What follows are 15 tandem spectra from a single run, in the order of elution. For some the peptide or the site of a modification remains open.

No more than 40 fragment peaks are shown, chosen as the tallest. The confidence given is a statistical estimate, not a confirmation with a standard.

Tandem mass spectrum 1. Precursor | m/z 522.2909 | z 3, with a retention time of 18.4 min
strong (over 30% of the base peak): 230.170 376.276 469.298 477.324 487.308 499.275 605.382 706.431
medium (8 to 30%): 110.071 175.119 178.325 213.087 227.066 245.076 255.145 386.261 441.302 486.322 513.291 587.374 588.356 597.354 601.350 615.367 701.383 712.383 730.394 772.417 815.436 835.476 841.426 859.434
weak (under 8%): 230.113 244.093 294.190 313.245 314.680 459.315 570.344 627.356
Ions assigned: {"376.276": "y1 +K[+229.1629]", "477.324": "y2 +T", "605.382": "y3 +Q", "706.431": "y4 +T", "835.476": "y5 +E", "487.308": "b2 +EK[+229.1629]", "615.367": "b3 +Q", "730.394": "b4 +D", "859.434": "b5 +E", "588.356": "y3-NH3", "294.190": "y3-H2O^2", "469.298": "b2-H2O", "597.354": "b3-H2O", "712.383": "b4-H2O", "841.426": "b5-H2O", "459.315": "a2", "587.374": "a3", "227.066": "internal DE-H2O", "230.113": "internal TQ", "244.093": "internal QD", "245.076": "internal DE", "486.322": "internal K[+229.1629]Q", "601.350": "internal K[+229.1629]QD", "230.170": "cleaved tag"}
Best hit: EK[+229.1629]QDETQTK[+229.1629] (99%)
Precursor error: -0.1 ppm
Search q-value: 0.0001
Species: Homo sapiens

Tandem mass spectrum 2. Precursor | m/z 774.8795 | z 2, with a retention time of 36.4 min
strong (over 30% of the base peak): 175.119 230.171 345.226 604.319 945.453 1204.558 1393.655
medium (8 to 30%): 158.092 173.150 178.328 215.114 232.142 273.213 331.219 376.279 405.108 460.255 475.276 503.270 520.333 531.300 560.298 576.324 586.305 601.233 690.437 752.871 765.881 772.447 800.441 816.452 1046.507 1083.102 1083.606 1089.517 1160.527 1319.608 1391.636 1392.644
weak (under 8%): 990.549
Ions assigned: {"175.119": "y1 +R", "232.142": "y2 +G", "345.226": "y3 +I", "460.255": "y4 +D", "945.453": "y8", "1046.507": "y9 +T", "503.270": "b3 +[+229.1629]-DGT", "604.319": "b4 +T", "800.441": "b6 +PV", "1089.517": "b8 +C[+57.0215]E", "158.092": "y1-NH3", "215.114": "y2-NH3", "586.305": "b4-H2O", "475.276": "a3", "576.324": "a4", "772.447": "a6", "765.881": "prec-H2O^2", "405.108": "internal C[+57.0215]ED", "601.233": "internal PVC[+57.0215]ED", "230.171": "cleaved tag"}
Best hit: [+229.1629]-DGTTPVC[+57.0215]EDIGR (99%)
Precursor error: -0.5 ppm
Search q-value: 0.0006
Species: Homo sapiens

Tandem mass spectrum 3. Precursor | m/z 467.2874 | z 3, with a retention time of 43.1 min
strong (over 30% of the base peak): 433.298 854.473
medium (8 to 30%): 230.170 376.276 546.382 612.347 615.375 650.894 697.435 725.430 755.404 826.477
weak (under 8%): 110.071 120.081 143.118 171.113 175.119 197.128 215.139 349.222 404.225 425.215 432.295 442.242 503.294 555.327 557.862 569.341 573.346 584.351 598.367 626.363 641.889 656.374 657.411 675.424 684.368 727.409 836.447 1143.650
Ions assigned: {"376.276": "y1 +K[+229.1629]", "433.298": "y2 +G", "546.382": "y3 +L", "675.424": "y4 +E", "557.862": "y8^2", "615.375": "y9^2 +D", "650.894": "y10^2 +A", "171.113": "b2 +VA", "442.242": "b4 +DR", "555.327": "b5 +L", "612.347": "b6 +G", "725.430": "b7 +L", "854.473": "b8 +E", "657.411": "y4-H2O", "641.889": "y10-H2O^2", "425.215": "b4-NH3", "143.118": "a2", "584.351": "a6", "697.435": "a7", "826.477": "a8", "230.170": "cleaved tag"}
Best hit: VADRLGLELGK[+229.1629] (99%)
Precursor error: +0.4 ppm
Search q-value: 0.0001
Species: Homo sapiens

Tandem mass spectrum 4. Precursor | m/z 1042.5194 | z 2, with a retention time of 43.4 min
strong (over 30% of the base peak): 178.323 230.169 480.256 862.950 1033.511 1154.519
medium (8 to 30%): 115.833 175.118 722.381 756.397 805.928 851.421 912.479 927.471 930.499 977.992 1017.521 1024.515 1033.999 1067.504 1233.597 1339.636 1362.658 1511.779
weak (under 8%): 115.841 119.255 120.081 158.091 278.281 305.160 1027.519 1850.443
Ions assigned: {"175.118": "y1 +R", "480.256": "y4 +SAF", "722.381": "y6 +IE", "851.421": "y7 +E", "1067.504": "y9 +SE", "1154.519": "y10 +S", "1511.779": "y11 +K[+229.1629]", "756.397": "y11^2", "805.928": "y12^2 +V", "862.950": "y13^2 +N", "927.471": "y14^2 +E", "977.992": "y15^2 +T", "930.499": "b6", "1017.521": "b7 +S", "1233.597": "b9 +SE", "1362.658": "b10 +E", "158.091": "y1-NH3", "305.160": "y2-NH3", "912.479": "b6-H2O", "1033.511": "prec-H2O^2", "1033.999": "prec-NH3^2", "120.081": "F immonium", "230.169": "cleaved tag"}
Best hit: ETENVK[+229.1629]SSEEIESAFR (99%)
Precursor error: -1.4 ppm
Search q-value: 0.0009
Species: Homo sapiens

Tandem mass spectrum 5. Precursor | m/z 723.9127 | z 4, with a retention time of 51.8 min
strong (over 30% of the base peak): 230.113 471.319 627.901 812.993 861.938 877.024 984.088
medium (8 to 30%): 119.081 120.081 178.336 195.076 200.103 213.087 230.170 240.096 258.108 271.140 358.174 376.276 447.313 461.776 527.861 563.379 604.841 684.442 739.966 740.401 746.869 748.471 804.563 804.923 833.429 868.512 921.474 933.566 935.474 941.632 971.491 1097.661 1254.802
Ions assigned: {"376.276": "y1 +K[+229.1629]", "447.313": "y2 +A", "941.632": "y4 +HK[+229.1629]", "471.319": "y4^2", "527.861": "y5^2 +I", "563.379": "y6^2 +A", "1254.802": "y7 +E", "627.901": "y7^2", "684.442": "y8^2 +I", "748.471": "y9^2 +Q", "812.993": "y10^2 +E", "877.024": "y11^2 +Q", "933.566": "y12^2 +L", "984.088": "y13^2 +T", "1097.661": "y15^2 +NI", "230.113": "b2 +TQ", "358.174": "b3 +Q", "739.966": "y9-NH3^2", "868.512": "y11-NH3^2", "213.087": "b2-NH3", "200.103": "internal QA", "240.096": "internal QE-H2O", "258.108": "internal QE", "271.140": "internal QAA", "230.170": "cleaved tag"}
Best hit: TQQAAQANITLQEQIEAIHK[+229.1629]AK[+229.1629] (99%)
Precursor error: -0.6 ppm
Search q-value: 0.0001
Species: Homo sapiens

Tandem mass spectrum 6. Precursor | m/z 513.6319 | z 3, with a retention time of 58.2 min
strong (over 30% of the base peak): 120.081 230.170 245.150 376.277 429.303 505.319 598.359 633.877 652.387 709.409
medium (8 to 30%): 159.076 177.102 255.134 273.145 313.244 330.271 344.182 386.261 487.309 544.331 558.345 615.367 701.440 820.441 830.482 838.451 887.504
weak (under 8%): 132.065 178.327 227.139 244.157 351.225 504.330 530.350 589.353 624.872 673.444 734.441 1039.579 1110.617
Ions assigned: {"376.277": "y1 +K[+229.1629]", "505.319": "y2 +E", "652.387": "y3 +F", "709.409": "y4 +G", "838.451": "y5 +E", "701.440": "b4", "351.225": "b4^2", "830.482": "b5 +E", "887.504": "b6 +G", "487.309": "y2-H2O", "244.157": "y2-H2O^2", "820.441": "y5-H2O", "673.444": "a4", "120.081": "F immonium", "230.170": "cleaved tag"}
Best hit: [+229.1629]-SIAK[+72.0211]EGFEK[+229.1629] (70%)

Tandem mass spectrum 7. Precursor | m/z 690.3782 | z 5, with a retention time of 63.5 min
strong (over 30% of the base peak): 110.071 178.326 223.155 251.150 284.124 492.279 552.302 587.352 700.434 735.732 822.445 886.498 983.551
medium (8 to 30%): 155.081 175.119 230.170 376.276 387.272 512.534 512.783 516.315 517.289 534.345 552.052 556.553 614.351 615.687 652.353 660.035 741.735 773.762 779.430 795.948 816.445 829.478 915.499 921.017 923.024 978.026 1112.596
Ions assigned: {"175.119": "y1 +R", "387.272": "y3 +LV", "516.315": "y4 +E", "587.352": "y5 +A", "700.434": "y6 +L", "829.478": "y7 +E", "886.498": "y8 +G", "983.551": "y9 +P", "492.279": "y9^2", "1112.596": "y10 +E", "251.150": "b2 +HI", "921.017": "b12^2", "614.351": "b12^3", "660.035": "b13^3 +H", "741.735": "b16^3 +SAS", "779.430": "b17^3 +L", "822.445": "b18^3 +E", "223.155": "a2", "155.081": "internal PG", "284.124": "internal EPG", "110.071": "H immonium", "230.170": "cleaved tag"}
Best hit: HITLDK[+229.1629]TWK[+229.1629]GSDHSASLEPGELAELVR (99%)
Precursor error: -0.5 ppm
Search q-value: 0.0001
Species: Homo sapiens

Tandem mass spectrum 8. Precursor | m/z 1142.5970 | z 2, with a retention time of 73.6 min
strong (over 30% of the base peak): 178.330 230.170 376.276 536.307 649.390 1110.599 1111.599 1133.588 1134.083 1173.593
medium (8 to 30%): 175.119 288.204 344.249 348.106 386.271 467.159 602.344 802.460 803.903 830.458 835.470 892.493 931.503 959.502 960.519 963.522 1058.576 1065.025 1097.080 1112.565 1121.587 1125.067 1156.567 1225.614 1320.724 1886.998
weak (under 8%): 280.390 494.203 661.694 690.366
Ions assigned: {"376.276": "y1 +K[+229.1629]", "536.307": "y2 +C[+57.0215]", "649.390": "y3 +L", "835.470": "y4 +W", "892.493": "y5 +G", "963.522": "y6 +A", "1110.599": "y7 +F", "1225.614": "y8 +D", "386.271": "b1 +[+229.1629]-R", "602.344": "b3 +SE", "830.458": "b5 +VE", "959.502": "b6 +E", "1058.576": "b7 +V", "1173.593": "b8 +D", "1156.567": "b8-NH3", "802.460": "a5", "931.503": "a6", "1133.588": "prec-NH3^2", "230.170": "cleaved tag", "1111.599": "y7 M+1", "1134.083": "prec-NH3^2 M+1"}
Best hit: [+229.1629]-RSEVEEVDFAGWLC[+57.0215]K[+229.1629] isolated at M+1 (99%)
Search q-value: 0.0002
Species: Homo sapiens

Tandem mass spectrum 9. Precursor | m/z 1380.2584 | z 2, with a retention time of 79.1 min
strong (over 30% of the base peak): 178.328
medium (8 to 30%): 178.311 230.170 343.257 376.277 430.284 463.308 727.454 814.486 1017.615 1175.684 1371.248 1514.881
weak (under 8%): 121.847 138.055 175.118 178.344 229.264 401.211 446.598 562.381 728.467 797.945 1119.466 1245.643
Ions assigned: {"376.277": "y1 +K[+229.1629]", "463.308": "y2 +S", "562.381": "y3 +V", "1017.615": "y8", "1175.684": "y10 +GT", "343.257": "b1 +[+229.1629]-I", "430.284": "b2 +S", "727.454": "b5 +PLS", "814.486": "b6 +S", "1245.643": "b10", "1371.248": "prec-NH3^2", "230.170": "cleaved tag"}
Best hit: [+229.1629]-ISPLSSPC[+57.0215]SSPLQGTPASSLVSK[+229.1629] isolated at M+1 (90%)
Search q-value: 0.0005
Species: Homo sapiens

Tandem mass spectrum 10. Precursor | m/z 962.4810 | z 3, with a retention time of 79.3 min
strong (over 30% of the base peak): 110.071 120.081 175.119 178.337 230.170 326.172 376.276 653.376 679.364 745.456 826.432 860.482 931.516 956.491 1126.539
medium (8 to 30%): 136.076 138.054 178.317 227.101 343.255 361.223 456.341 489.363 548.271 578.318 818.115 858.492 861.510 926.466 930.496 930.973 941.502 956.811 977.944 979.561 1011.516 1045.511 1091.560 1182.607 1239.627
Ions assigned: {"175.119": "y1 +R", "361.223": "y3 +VS", "745.456": "y7", "860.482": "y8 +N[+0.9840]", "931.516": "y9 +A", "1182.607": "y11 +NH", "578.318": "b4", "679.364": "b5 +T", "826.432": "b6 +F", "1011.516": "b8 +GQ", "1126.539": "b9 +D", "1239.627": "b10 +I", "977.944": "b16^2", "956.491": "prec-H2O^3", "956.811": "prec-NH3^3", "110.071": "H immonium", "120.081": "F immonium", "136.076": "Y immonium", "230.170": "cleaved tag"}
Best hit: [+229.1629]-GAGYTFGQDISETFNHAN[+0.9840]GLTLVSR (99%)
Precursor error: +0.6 ppm
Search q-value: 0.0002

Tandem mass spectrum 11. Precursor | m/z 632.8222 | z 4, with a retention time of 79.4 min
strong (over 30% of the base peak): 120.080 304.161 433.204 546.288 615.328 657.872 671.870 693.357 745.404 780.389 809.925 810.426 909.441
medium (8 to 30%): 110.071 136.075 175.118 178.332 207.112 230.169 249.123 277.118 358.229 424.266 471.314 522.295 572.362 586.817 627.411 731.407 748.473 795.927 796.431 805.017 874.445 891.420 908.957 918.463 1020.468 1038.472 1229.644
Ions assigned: {"175.118": "y1 +R", "304.161": "y2 +E", "433.204": "y3 +E", "546.288": "y4 +I", "693.357": "y5 +F", "780.389": "y6 +S", "1038.472": "y8 +EE", "358.229": "b1 +[+229.1629]-Q", "471.314": "b2 +L", "522.295": "b7^2", "586.817": "b8^2 +E", "1229.644": "b9 +G", "615.328": "b9^2", "671.870": "b10^2 +I", "745.404": "b11^2 +F", "809.925": "b12^2 +E", "874.445": "b13^2 +E", "891.420": "y7-H2O", "1020.468": "y8-H2O", "908.957": "b14-H2O^2", "249.123": "internal FE-CO", "277.118": "internal FE", "120.080": "F immonium", "230.169": "cleaved tag", "810.426": "b12^2 M+1"}
Best hit: [+229.1629]-QLPFRGDEGIFEESFIEER isolated at M+1 (99%)
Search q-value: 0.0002
Species: Homo sapiens

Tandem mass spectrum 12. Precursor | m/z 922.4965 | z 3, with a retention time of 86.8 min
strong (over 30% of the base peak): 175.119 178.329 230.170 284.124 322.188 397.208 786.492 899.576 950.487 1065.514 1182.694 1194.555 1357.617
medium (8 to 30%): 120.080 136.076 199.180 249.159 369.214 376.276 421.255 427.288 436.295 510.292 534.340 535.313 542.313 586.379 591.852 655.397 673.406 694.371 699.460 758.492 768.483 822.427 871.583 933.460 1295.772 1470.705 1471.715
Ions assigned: {"175.119": "y1 +R", "322.188": "y2 +F", "421.255": "y3 +V", "534.340": "y4 +L", "694.371": "y5 +C[+57.0215]", "822.427": "y6 +Q", "950.487": "y7 +Q", "1065.514": "y8 +D", "1194.555": "y9 +E", "1357.617": "y10 +Y", "1470.705": "y11 +L", "699.460": "b4", "786.492": "b5 +S", "899.576": "b6 +L", "1182.694": "b9 +PAD", "591.852": "b9^2", "1295.772": "b10 +I", "933.460": "y7-NH3", "768.483": "b5-H2O", "199.180": "a2", "758.492": "a5", "871.583": "a6", "284.124": "internal PAD", "369.214": "internal SLPA", "397.208": "internal LPAD", "510.292": "internal PADIL", "586.379": "internal LDK[+229.1629]", "673.406": "internal LDK[+229.1629]S", "120.080": "F immonium", "136.076": "Y immonium", "230.170": "cleaved tag", "1471.715": "y11 M+1"}
Best hit: ILDK[+229.1629]SLPADILYEDQQC[+57.0215]LVFR (99%)
Precursor error: +0.2 ppm
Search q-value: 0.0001
Species: Homo sapiens

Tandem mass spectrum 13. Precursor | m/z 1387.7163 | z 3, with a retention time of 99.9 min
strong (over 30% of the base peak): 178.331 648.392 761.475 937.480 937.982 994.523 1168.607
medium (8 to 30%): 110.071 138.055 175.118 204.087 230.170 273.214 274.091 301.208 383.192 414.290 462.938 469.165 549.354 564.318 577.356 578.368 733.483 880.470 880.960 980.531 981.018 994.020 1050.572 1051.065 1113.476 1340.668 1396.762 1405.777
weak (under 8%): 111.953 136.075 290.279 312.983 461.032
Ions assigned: {"175.118": "y1 +R", "564.318": "y4 +LFE", "1168.607": "y9", "301.208": "b1 +[+229.1629]-A", "414.290": "b2 +L", "577.356": "b3 +Y", "648.392": "b4 +A", "761.475": "b5 +I", "1405.777": "b11", "937.480": "b15^2", "994.020": "b16^2 +I", "1050.572": "b17^2 +L", "273.214": "a1", "549.354": "a3", "733.483": "a5", "383.192": "internal PGLD", "469.165": "internal SHED", "110.071": "H immonium", "136.075": "Y immonium", "230.170": "cleaved tag", "937.982": "b15^2 M+1", "994.523": "b16^2 M+1", "1051.065": "b17^2 M+1"}
Best hit: [+229.1629]-ALYAIPGLDYVSHEDILPYTSTDQVPIQHELFER isolated at M+2 (90%)
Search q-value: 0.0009
Species: Homo sapiens

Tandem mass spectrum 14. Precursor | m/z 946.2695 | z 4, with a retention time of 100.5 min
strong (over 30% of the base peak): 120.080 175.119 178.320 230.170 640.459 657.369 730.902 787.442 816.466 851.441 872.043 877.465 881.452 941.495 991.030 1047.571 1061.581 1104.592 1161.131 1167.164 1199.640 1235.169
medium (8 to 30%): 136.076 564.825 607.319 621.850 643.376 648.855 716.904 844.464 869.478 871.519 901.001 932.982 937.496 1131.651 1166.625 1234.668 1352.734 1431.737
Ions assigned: {"175.119": "y1 +R", "607.319": "y5", "851.441": "y7 +LM", "1061.581": "y9 +PI", "1431.737": "y13", "816.466": "b6", "872.043": "b12^2", "120.080": "F immonium", "136.076": "Y immonium", "230.170": "cleaved tag"}
Best hit: [+229.1629]-SAVLSEPVLFLK[+229.1629]P[+15.9949]STAYAPEGSPILMPAYTR isolated at M+2 (30%); or [+229.1629]-SAVLSEPVLFLK[+229.1629]PSTAYAP[+15.9949]EGSPILMPAYTR isolated at M+2 (20%)
The fragments leave the site open.

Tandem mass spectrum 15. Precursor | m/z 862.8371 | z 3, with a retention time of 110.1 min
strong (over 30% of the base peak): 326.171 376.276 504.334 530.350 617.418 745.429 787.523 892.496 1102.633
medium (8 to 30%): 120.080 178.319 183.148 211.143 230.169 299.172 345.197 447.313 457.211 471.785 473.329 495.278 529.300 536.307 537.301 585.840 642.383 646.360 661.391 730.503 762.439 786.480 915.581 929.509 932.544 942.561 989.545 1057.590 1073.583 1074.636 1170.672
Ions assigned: {"376.276": "y1 +K[+229.1629]", "447.313": "y2 +A", "504.334": "y3 +G", "617.418": "y4 +I", "730.503": "y5 +I", "787.523": "y6 +G", "915.581": "y7 +Q", "345.197": "b1 +[+229.1629]-N[+0.9840]", "646.360": "b4 +STI", "745.429": "b5 +V", "892.496": "b6 +F", "989.545": "b7 +P", "1102.633": "b8 +L", "1074.636": "a8", "183.148": "internal PL-CO", "211.143": "internal PL", "299.172": "internal LQG", "326.171": "internal PID", "457.211": "internal PIDM", "536.307": "internal PLPID", "120.080": "F immonium", "230.169": "cleaved tag"}
Best hit: [+229.1629]-N[+0.9840]STIVFPLPIDMLQGIIGAK[+229.1629] (99%)
Precursor error: -0.5 ppm
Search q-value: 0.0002
Species: Homo sapiens

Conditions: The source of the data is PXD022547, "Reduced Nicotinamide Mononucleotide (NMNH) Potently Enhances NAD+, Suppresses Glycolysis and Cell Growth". The sample was obtained from Homo sapiens. Experimental condition: material: cultured cells. Protein digestion was performed with trypsin. MS instrument: Orbitrap Fusion Lumos | fragmentation: HCD.